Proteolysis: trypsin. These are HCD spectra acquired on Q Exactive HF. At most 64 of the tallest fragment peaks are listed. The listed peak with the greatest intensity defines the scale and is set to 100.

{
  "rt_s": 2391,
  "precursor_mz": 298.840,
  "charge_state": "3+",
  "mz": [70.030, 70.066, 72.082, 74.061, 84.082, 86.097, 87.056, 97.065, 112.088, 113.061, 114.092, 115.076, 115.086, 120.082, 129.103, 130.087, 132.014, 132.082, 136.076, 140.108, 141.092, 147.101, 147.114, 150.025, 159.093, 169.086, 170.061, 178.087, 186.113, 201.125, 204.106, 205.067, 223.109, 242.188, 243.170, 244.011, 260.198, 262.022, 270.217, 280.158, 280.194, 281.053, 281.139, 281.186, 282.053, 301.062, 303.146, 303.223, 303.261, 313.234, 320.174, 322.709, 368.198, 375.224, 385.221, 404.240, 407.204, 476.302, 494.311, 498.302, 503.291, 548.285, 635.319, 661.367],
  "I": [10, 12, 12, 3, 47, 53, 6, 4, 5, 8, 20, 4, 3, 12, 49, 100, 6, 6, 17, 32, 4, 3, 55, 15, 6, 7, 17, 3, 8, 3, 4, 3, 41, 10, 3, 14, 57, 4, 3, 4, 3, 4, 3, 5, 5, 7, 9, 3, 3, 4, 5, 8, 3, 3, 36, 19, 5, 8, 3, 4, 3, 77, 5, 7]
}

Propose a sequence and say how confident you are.
1. SYRLDIK: 99%

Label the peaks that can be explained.
74.061: y1++
84.082: immonium K-NH3
86.097: immonium L/I
112.088: immonium R-NH3
129.103: y1-H2O
130.087: y1-NH3
136.076: immonium Y
147.114: y1
204.106: b3++
223.109: a2
242.188: y2-H2O
243.170: y2-NH3
260.198: y2
320.174: internal YR
322.709: y5++
375.224: y3
385.221: internal RLD
404.240: y6++
407.204: b3
498.302: internal RLDI
548.285: internal YRLD
635.319: b5